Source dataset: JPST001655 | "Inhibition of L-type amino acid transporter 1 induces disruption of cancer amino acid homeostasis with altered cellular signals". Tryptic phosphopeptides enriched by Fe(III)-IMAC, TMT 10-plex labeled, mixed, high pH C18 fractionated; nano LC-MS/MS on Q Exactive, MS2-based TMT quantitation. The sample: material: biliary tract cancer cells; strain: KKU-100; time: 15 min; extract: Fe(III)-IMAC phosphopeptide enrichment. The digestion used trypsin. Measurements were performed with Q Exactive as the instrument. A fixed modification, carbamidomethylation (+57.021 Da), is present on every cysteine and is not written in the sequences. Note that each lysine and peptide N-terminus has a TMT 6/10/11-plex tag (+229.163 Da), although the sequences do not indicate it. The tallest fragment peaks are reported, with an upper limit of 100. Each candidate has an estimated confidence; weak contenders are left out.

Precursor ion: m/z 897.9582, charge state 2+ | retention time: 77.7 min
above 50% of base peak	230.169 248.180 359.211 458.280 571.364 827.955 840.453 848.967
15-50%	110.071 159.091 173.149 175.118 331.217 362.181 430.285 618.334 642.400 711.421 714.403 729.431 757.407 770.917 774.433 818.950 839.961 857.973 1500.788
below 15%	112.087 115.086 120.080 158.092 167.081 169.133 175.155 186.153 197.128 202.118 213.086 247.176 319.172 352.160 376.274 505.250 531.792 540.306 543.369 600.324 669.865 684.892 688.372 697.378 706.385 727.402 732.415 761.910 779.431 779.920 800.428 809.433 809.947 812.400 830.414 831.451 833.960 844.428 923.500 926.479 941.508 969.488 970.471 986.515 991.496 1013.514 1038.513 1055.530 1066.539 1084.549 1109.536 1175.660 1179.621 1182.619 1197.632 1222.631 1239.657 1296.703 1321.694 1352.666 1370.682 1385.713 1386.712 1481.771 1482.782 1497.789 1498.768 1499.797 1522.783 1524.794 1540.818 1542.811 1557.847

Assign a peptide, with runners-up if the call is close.
EVLAS(ph)PDRLWGSR
Certainty: very high, 99%

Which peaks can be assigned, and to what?
imm. R-NH3 at 112.087, y1-NH3 at 158.092, imm. W at 159.091, y1 at 175.118, PD internal at 213.086, intact tag at 230.169, y3 at 319.172, a1 at 331.217, b1 at 359.211, a2 at 430.285, b2 at 458.280, y4 at 505.250, b8-H3PO4++ at 540.306, a3 at 543.369, b3 at 571.364, y5-H2O at 600.324, y5 at 618.334, b4 at 642.400, y12-H3PO4++ at 669.865, b5-H3PO4 at 711.421, y6-NH3 at 757.407, b12-H3PO4++ at 761.910, y6 at 774.433, precursor-H3PO4++ at 848.967, b7-H3PO4 at 923.500, y8-NH3 at 969.488, y8 at 986.515, y9-H3PO4 at 1055.530, y11-H3PO4 at 1239.657

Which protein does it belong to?
182 kDa tankyrase-1-binding protein (TNKS1BP1, Q9C0C2), residues 174 to 186.